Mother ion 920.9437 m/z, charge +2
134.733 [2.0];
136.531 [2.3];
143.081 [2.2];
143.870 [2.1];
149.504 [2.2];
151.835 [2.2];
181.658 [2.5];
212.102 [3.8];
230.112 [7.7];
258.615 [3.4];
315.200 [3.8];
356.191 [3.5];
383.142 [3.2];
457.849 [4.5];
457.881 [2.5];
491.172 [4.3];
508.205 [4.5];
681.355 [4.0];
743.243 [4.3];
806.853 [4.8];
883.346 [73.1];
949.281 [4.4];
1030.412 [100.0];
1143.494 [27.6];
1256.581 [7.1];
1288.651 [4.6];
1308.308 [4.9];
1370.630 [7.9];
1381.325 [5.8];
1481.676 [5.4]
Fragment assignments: y4 508.21, y7 883.35, y8 1030.41, y9 1143.49, y10 1256.58, y11 1370.63, b2 143.08, b3 230.11, b3-H2O 212.10, b7-NH3 681.36, LQN internal 356.19, PYDD internal 491.17
Best candidate: AASLQNLIFPYDDMDK
How sure: firm, 99%
Modifications: none
Share of listed intensity explained: 79%
Cleavages seen: 8 of 15
Measured neutral mass: 1839.873 Da
Order not shown by the fragments: L4-Q5, P10-D12, D13-K16

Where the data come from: The sample analysed here came from Arabidopsis thaliana. Conditions of this sample: strain: Col-0; extract: anti-YFP co-immunoprecipitate. Proteins were proteolysed with trypsin. Data acquired on Q Exactive. Where isotope peaks gave a fragment's charge, it was converted to its singly charged m/z.